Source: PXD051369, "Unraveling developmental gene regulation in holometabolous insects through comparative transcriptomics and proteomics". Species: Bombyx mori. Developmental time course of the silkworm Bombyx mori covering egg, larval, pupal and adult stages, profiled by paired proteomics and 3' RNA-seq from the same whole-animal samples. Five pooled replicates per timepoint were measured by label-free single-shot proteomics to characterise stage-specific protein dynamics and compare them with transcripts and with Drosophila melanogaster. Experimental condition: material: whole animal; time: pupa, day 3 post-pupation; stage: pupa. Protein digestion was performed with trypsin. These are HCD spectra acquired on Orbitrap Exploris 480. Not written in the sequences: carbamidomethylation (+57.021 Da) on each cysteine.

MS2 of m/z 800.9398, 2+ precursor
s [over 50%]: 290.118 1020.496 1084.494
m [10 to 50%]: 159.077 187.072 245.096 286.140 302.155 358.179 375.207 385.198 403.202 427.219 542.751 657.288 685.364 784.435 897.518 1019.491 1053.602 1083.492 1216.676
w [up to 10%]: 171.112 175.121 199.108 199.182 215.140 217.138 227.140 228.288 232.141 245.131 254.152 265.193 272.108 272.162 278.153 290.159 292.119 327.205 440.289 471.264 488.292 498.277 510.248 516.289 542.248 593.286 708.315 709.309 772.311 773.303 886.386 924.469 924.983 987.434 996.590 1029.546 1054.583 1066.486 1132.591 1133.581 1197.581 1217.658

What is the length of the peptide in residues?
A total of 15 residues.

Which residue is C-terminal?
The residue is arginine (R).

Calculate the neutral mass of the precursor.
Multiplying (m/z − 1.00728) by 2 gives a neutral mass of 1599.865 Da.

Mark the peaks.
175.121 y1+ +R, 232.141 y2+ +G, 685.364 y6+, 784.435 y7+ +V, 897.518 y8+ +L, 996.590 y9+ +V, 1053.602 y10+ +G, 1216.676 y11+ +Y, 187.072 b2+ +DA, 286.140 b3+ +V, 159.077 a2+

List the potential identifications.
DAVVYGVLVPNIEGR
Conf.: confident
Not ruled out: none close
Probably co-isolated: TGMLLPTLDM[Oxidation]TMMK, charge 2, m/z 799.89; its peaks: 278.153 y2+, 290.118 b3+, 403.202 b4+, 516.289 b5+, 772.311 y6+, 1083.492 y9+